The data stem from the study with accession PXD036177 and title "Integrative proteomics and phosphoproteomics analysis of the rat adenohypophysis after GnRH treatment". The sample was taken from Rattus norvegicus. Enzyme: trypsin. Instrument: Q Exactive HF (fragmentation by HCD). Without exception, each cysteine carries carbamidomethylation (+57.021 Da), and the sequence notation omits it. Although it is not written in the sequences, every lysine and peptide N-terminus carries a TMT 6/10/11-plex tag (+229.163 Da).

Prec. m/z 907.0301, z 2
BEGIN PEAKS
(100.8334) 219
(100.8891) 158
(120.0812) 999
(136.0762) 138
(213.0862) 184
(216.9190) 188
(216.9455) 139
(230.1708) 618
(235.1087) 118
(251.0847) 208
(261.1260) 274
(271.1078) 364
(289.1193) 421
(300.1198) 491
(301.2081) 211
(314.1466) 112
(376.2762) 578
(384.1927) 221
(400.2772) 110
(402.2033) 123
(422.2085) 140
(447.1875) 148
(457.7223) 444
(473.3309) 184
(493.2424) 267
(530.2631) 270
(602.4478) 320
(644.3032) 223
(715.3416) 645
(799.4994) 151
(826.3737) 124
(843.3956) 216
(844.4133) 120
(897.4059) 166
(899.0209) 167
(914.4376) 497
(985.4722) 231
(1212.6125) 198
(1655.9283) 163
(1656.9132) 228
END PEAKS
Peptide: AVGLFESYDLLK
Assignment confidence: 0.55
Also possible: AVLGARNSGAWRGLR, 0.10; anything else, 0.35
More than one peptide fits the precursor and some of the fragments.
Annotated peaks under the best match: 120.0812 imm(F), 136.0762 imm(Y), 230.1708 tag ion, 301.2081 b1, 376.2762 y1, 400.2772 b2, 602.4478 y3